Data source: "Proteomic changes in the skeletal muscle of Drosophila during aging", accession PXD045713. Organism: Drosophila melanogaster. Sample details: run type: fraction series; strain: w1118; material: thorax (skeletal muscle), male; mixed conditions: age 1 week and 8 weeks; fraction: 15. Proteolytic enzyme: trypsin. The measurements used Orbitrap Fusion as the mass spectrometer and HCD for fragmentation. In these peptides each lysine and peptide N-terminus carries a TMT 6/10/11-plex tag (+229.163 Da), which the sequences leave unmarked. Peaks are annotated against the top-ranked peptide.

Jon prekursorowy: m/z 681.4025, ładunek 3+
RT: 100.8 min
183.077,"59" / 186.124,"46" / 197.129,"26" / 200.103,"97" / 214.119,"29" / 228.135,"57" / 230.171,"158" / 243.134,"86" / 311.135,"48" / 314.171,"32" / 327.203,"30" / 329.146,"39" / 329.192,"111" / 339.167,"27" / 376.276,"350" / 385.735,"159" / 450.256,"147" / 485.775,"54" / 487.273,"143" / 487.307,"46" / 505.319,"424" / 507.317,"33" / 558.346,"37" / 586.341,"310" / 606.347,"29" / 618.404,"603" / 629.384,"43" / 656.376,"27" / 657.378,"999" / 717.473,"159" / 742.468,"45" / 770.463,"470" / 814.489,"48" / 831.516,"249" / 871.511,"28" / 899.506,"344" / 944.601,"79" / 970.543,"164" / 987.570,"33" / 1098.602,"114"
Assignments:
- int NV-CO, 186.124
- int AQ, 200.103
- int NV, 214.119
- int LN, 228.135
- whole tag, 230.171
- int IE, 243.134
- int EAQ-H2O, 311.135
- int AIE, 314.171
- int LNV, 327.203
- int EAQ, 329.146
- y1, 376.276
- b3, 487.273
- y2-H2O, 487.307
- y2, 505.319
- a4, 558.346
- b4, 586.341
- y3, 618.404
- a5, 629.384
- b5, 657.378
- y4, 717.473
- a6, 742.468
- b6, 770.463
- y5-NH3, 814.489
- y5, 831.516
- a7, 871.511
- b7, 899.506
- y6, 944.601
- b8, 970.543
- b9, 1098.602
Potential peptides:
1. AGEVAIEAQLNVLEK: 0.99
Modifications: only the fixed ones; Formula: C85[13C]8H158N20[15N]2O28; Theoretical neutral mass: 2041.1825 Da; Precursor mass error: +1.6 ppm; From protein: Titin (sls, Q9I7U4); Species: Drosophila melanogaster; Neutral mass: 2041.186 Da